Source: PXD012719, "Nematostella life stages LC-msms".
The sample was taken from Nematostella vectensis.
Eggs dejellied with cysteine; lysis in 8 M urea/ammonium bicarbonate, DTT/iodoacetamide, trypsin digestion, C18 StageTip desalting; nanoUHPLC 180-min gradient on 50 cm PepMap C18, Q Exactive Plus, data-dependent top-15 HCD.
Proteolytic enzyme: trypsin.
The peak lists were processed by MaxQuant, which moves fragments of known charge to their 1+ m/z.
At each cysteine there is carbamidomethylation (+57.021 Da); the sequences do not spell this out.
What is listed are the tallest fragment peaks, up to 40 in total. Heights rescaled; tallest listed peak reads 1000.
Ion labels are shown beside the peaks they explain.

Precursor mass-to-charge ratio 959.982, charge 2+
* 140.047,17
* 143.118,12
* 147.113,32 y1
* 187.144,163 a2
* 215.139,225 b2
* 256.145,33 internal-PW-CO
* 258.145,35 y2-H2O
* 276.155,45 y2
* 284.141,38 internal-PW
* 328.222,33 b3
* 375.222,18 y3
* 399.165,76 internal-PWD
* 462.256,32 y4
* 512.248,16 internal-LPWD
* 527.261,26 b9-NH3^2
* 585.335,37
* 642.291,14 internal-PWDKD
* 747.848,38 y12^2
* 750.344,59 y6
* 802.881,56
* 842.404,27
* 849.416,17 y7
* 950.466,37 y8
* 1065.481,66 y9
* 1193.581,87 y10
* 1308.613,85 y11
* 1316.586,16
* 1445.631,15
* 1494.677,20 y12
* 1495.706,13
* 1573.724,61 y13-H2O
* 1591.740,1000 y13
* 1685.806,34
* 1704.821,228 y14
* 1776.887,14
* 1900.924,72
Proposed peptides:
* TILPWDKDTVCQSVEK, probability 99%
PTMs: only the fixed ones
Molecular formula: C84H135N21O28S
Calculated mass: 1917.9506 Da
Share of listed intensity explained: 89%
Bonds covered: 13 of 15
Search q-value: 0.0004
Protein's organism: Nematostella vectensis
Order not fixed by the main ion series: T1-I2, C11-Q12